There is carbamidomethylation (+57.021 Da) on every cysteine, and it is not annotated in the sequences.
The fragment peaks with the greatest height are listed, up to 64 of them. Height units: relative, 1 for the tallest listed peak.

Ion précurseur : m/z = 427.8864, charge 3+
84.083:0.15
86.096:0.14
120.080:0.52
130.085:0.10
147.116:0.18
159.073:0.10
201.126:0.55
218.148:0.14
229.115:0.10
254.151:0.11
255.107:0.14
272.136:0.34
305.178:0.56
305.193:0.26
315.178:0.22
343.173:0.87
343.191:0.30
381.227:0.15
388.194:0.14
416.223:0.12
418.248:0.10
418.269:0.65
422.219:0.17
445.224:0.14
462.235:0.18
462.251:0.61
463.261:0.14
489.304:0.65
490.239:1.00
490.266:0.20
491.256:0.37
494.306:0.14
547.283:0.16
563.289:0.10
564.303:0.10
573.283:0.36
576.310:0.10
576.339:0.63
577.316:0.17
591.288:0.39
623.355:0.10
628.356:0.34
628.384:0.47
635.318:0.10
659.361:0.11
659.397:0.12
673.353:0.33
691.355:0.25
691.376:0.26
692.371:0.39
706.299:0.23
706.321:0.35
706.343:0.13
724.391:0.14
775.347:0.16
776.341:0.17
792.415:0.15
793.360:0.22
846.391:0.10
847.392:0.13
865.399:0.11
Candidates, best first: {"RDAFTDSAISAK": "99%"}
PTMs: none
Chemical formula: C54H88N16O20
Calculated monoisotopic mass: 1280.6361 Da
Error: +1.0 ppm
Share of listed intensity explained: 58%
Bond coverage: 9 of 11
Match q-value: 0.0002
Source protein: Ataxin-2 (ATXN2, Q99700)
Fragment ions: L/I immonium (86.096); F immonium (120.080); y1-NH3 (130.085); y2-NH3 (201.126); y2 (218.148); b2-NH3 (255.107); b2 (272.136); y3 (305.178); a3 (315.178); b3 (343.173); y8-NH3++ (388.194); y4 (418.269); precursor-NH3+++ (422.219); y5 (489.304); b4 (490.239); b5-H2O (573.283); y6 (576.339); b5 (591.288); y7-H2O (673.353); y7 (691.355); b6 (706.321); b7-H2O (775.347); y8 (792.415); b7 (793.360); b8-H2O (846.391)

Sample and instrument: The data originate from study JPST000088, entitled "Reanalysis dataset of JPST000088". The sample derives from Homo sapiens. Raw data were re-searched with three search engines and a combined score under target-decoy FDR control. Runs are repeated analyses of the same fibroblast line, with no experimental groups. Digestion enzyme: trypsin. Measured on TripleTOF 5600.